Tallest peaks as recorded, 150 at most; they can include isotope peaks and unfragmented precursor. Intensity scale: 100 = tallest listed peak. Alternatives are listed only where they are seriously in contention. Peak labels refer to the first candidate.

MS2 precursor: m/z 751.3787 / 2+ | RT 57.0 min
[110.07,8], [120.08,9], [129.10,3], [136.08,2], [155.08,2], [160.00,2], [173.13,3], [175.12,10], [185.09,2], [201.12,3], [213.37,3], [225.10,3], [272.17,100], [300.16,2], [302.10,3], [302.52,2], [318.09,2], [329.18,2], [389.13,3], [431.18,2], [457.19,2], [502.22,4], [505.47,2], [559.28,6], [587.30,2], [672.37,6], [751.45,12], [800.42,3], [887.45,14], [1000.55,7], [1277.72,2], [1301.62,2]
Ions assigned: 175.12: y1 +R; 272.17: y2 +P; 559.28: y5 +TAD; 672.37: y6 +I; 800.42: y7 +Q; 887.45: y8 +S; 1000.55: y9 +L; 1301.62: y12 +DDA; 201.12: b2 +LS; 431.18: b4 +DD; 502.22: b5 +A; 173.13: a2; 300.16: int DAL; 302.10: int DDA; 318.09: int SDD; 329.18: int LSQ; 389.13: int SDDA
Best candidate: LSDDALSQITADPR [0.99]
Modified residues: none; Molecular formula: C62H104N18O25; Explained intensity: 75%; Bonds covered: 9 of 13; Neutral mass: 1500.743 Da; Residues the ladder does not order: L1-S2, T10-D12

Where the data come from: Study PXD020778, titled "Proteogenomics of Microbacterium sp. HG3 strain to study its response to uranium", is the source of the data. The sample was prepared from Microbacterium sp. Sample details: strain: HG3. Cleavage enzyme: trypsin. For these measurements the instrument was Q Exactive HF.